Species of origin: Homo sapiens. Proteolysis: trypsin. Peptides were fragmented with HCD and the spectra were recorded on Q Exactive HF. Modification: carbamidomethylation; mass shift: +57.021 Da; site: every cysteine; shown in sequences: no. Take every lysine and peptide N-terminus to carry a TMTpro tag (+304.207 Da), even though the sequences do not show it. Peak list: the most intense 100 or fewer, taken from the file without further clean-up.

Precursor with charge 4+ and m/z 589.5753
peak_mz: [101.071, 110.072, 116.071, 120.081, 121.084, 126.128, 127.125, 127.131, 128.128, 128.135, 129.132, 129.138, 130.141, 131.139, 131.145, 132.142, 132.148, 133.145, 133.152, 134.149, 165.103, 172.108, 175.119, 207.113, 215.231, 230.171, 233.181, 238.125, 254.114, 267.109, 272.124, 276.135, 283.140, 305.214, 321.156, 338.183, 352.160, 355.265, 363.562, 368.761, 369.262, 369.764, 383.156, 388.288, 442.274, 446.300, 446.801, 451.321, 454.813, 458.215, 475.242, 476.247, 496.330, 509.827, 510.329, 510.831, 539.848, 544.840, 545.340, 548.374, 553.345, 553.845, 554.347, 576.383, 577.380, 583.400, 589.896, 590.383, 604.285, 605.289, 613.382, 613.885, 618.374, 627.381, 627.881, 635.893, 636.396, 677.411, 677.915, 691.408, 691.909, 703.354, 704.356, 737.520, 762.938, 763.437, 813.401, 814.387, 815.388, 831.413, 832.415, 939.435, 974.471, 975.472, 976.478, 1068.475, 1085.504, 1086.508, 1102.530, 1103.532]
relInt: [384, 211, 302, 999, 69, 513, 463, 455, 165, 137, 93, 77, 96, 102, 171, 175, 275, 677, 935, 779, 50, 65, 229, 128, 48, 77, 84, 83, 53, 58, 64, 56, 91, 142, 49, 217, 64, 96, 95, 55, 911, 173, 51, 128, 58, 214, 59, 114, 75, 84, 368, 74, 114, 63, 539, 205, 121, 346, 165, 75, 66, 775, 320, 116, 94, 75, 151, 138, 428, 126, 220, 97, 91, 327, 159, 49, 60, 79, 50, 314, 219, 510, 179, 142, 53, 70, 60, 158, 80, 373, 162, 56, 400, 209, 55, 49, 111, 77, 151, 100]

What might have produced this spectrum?
KPGQSFQE[Methyl]QVEHYR
Confidence: 90%
Alternative assignments: n/a

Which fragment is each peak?
101.071 immonium Q, 110.072 immonium H, 120.081 immonium F, 121.084 immonium F M+1, 126.128 tag reporter, 127.125 tag reporter, 127.131 tag reporter, 128.128 tag reporter, 128.135 tag reporter, 129.132 tag reporter, 129.138 tag reporter, 130.141 tag reporter, 131.139 tag reporter, 131.145 tag reporter, 132.142 tag reporter, 132.148 tag reporter, 133.145 tag reporter, 133.152 tag reporter, 134.149 tag reporter, 175.119 y1, 238.125 y3++, 254.114 int. QE[Methyl]-H2O, 267.109 int. EH, 272.124 int. QE[Methyl], 276.135 int. FQ, 283.140 int. PGQ, 305.214 whole tag, 321.156 y2-NH3, 338.183 y2, 369.262 b1++, 369.764 b1++ M+1, 446.300 b3++, 446.801 b3++ M+1, 458.215 y3-NH3, 475.242 y3, 476.247 y3 M+1, 510.329 b4++, 510.831 b4++ M+1, 544.840 b5-H2O++, 545.340 b5-H2O++ M+1, 553.845 b5++, 554.347 b5++ M+1, 604.285 y4, 605.289 y4 M+1, 618.374 b6-H2O++, 627.381 b6++, 627.881 b6++ M+1, 691.408 b7++, 691.909 b7++ M+1, 703.354 y5, 704.356 y5 M+1, 737.520 b1, 762.938 b8++, 763.437 b8++ M+1, 813.401 y6-H2O, 814.387 y6-NH3, 815.388 y6-NH3 M+1, 831.413 y6, 832.415 y6 M+1, 974.471 y7, 975.472 y7 M+1, 976.478 y7 M+2, 1085.504 y8-NH3, 1086.508 y8-NH3 M+1, 1102.530 y8, 1103.532 y8 M+1

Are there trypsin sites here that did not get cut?
No missed cleavages.

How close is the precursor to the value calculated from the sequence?
The m/z should be 589.5730 in theory, so the error is +3.9 ppm.

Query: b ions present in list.
b1, b3, b4, b5, b6, b7 and b8.